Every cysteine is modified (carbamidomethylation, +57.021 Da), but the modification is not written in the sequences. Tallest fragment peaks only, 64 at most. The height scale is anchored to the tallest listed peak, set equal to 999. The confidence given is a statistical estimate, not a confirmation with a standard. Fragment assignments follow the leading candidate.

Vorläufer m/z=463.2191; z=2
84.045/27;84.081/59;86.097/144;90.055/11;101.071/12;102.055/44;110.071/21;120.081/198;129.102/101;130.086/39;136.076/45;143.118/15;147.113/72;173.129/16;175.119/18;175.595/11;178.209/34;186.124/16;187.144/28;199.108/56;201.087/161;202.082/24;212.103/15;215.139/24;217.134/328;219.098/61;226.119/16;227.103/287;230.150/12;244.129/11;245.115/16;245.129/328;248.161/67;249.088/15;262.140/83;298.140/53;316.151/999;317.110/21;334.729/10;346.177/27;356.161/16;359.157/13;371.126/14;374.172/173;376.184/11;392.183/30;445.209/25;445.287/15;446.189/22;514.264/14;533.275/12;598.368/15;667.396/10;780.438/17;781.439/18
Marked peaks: no ion series assigned
Candidates: no reliable match

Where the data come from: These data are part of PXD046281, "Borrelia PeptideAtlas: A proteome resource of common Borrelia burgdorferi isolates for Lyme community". Sample from Borreliella burgdorferi. Sample conditions: run type: fraction series; strain: B31-5A4; extract: total proteome, high pH reversed-phase fractionation; fraction: fraction 5.